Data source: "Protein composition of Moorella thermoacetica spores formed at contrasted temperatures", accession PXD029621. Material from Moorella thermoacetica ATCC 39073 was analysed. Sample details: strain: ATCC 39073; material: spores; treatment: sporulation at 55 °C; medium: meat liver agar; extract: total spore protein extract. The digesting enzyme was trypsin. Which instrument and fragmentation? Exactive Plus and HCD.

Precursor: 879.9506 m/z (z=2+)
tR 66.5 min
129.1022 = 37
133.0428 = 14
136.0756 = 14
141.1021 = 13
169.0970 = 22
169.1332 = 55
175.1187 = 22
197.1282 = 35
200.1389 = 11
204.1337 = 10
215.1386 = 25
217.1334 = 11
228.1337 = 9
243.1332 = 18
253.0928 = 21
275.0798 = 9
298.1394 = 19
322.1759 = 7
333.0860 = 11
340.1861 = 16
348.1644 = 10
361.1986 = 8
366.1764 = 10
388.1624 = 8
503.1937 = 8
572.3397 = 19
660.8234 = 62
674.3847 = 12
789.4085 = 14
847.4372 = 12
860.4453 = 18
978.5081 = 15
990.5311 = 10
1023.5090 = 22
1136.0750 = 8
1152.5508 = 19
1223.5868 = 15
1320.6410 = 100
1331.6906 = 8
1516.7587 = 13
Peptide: EIPVPAEYADEVASLR - secure
Formula: C78H123N19O27 | Monoisotopic mass: 1757.8836 Da | Matched intensity: 68% | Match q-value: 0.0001 | Residues whose order the peaks leave open: E1-I2, E11-L15
Assignments: y12 at 1320.64 | y12^2 at 660.82 | PV-CO internal at 169.13 | PV internal at 197.13 | a2 at 215.14 | y9 at 1023.51 | y1 at 175.12 | PA internal at 169.10 | PAE internal at 298.14 | y10 at 1152.55 | y8 at 860.45 | b2 at 243.13 | b3 at 340.19 | y11 at 1223.59 | imm(Y) at 136.08 | y7 at 789.41 | y14 at 1516.76 | PA-CO internal at 141.10 | y6 at 674.38 | b3-H2O at 322.18